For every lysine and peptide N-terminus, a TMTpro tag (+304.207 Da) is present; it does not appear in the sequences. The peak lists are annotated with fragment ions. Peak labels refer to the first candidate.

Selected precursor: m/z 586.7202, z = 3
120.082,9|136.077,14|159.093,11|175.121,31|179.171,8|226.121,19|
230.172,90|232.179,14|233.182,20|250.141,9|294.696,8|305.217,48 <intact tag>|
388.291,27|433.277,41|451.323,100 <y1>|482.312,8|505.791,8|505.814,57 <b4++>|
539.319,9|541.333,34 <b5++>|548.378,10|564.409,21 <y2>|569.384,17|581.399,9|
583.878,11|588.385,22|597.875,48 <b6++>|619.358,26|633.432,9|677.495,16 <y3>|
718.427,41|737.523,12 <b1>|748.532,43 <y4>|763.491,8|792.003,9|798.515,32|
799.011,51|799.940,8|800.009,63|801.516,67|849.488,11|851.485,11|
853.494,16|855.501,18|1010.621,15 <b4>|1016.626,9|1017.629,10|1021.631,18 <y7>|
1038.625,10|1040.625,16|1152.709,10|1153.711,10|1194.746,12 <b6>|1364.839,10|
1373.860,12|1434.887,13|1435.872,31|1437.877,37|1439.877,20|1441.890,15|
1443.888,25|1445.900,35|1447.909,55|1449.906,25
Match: KASDALLK (0.99)
PTMs: only the fixed ones
Molecular formula: C61[13C]21H143N13[15N]6O21
Bond coverage: 5 of 7
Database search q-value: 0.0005
From protein: B-cell receptor-associated protein 29 (Bcap29, Q61334)
Taxon: Mus musculus
Measured neutral mass: 1757.139 Da
Order taken from the database: A2-D4

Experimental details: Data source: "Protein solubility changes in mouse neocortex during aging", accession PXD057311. The material is from Mus musculus. Experimental condition: run type: fraction series; material: neocortex; fraction: basic pH fraction 20. The proteins had been digested by trypsin. Fragmentation was carried out by HCD, with Orbitrap Exploris 480 as the instrument.